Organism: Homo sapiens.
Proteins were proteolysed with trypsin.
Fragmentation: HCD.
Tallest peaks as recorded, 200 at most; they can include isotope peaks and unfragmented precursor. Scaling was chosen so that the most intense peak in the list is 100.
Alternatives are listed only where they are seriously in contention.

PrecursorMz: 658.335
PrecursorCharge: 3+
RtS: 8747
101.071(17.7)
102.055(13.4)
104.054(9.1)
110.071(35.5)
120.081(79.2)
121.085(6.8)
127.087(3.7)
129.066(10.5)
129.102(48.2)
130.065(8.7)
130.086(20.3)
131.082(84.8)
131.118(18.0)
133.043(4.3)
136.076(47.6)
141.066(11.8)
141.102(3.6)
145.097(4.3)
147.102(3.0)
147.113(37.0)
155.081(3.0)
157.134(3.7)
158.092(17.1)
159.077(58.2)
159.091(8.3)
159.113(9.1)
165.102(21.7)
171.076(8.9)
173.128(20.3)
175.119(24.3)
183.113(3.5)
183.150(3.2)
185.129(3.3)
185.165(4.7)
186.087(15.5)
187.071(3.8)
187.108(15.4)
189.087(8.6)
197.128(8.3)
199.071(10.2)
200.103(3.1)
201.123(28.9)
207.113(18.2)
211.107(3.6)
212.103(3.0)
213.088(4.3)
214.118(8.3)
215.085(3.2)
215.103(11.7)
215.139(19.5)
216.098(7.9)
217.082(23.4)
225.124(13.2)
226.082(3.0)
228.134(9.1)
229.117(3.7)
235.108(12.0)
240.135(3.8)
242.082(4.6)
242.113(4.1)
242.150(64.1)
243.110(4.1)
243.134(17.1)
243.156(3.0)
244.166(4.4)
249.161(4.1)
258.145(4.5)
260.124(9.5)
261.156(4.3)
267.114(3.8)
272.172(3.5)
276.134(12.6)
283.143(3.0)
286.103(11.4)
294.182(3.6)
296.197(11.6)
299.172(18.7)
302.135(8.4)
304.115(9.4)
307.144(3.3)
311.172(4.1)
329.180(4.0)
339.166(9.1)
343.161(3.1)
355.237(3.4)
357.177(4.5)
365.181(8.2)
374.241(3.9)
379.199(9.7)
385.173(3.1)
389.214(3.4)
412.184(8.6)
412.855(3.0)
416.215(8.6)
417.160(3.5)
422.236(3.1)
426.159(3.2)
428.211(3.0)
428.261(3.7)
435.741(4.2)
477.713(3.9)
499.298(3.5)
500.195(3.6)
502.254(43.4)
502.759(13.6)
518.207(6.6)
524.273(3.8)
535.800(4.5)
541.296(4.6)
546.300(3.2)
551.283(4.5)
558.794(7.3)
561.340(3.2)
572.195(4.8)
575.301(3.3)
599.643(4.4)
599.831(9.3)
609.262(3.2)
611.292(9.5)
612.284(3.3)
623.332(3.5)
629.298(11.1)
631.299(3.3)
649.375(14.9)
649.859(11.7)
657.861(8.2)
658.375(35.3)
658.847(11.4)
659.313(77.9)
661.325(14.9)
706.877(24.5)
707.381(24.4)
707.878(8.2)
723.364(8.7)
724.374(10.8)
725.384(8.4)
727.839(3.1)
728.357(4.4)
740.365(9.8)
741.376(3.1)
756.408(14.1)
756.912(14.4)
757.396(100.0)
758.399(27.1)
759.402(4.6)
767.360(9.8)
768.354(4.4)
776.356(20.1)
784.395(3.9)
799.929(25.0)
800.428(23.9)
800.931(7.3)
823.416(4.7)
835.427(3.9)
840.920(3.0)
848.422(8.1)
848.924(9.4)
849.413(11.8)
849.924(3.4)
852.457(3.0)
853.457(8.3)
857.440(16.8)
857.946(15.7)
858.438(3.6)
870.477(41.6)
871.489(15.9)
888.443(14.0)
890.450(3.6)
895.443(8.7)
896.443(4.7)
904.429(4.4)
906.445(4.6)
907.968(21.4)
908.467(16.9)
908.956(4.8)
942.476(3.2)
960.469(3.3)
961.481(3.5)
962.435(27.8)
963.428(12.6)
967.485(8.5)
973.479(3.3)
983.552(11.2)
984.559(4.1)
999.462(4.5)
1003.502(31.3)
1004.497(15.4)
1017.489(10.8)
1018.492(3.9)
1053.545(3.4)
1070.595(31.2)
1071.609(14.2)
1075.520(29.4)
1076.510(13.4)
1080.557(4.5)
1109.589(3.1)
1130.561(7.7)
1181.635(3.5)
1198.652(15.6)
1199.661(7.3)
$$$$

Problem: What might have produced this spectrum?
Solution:
  SATDSVDVQSILPNRQDK (99%)

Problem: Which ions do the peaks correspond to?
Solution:
m/z 147.11: y1
m/z 546.30: y4
m/z 757.40: y6
m/z 379.20: y6^2
m/z 870.48: y7
m/z 435.74: y7^2
m/z 983.55: y8
m/z 1070.60: y9
m/z 535.80: y9^2
m/z 1198.65: y10
m/z 599.83: y10^2
m/z 706.88: y12^2
m/z 756.41: y13^2
m/z 799.93: y14^2
m/z 857.44: y15^2
m/z 907.97: y16^2
m/z 159.08: b2
m/z 260.12: b3
m/z 129.10: y1-H2O
m/z 130.09: y1-NH3
m/z 740.37: y6-NH3
m/z 853.46: y7-NH3
m/z 1181.64: y10-NH3
m/z 848.92: y15-NH3^2
m/z 141.07: b2-H2O
m/z 242.11: b3-H2O
m/z 131.08: a2
m/z 286.10: int TDS-H2O
m/z 302.14: int DSV
m/z 304.12: int TDS
m/z 311.17: int QSI-H2O
m/z 329.18: int QSI
m/z 343.16: int DVQ
m/z 417.16: int DSVD
m/z 611.29: int PNRQD
m/z 101.07: immonium Q
m/z 707.38: y12^2 iso1
m/z 707.88: y12^2 iso2
m/z 756.91: y13^2 iso1
m/z 758.40: y6 iso1
m/z 759.40: y6 iso2
m/z 800.43: y14^2 iso1
m/z 800.93: y14^2 iso2
m/z 857.95: y15^2 iso1
m/z 908.47: y16^2 iso1
m/z 984.56: y8 iso1
m/z 1199.66: y10 iso1

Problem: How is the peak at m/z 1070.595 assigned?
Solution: You are looking at y9 at m/z 1070.595, which corresponds to the last 9 residues (SILPNRQDK), charge 1+.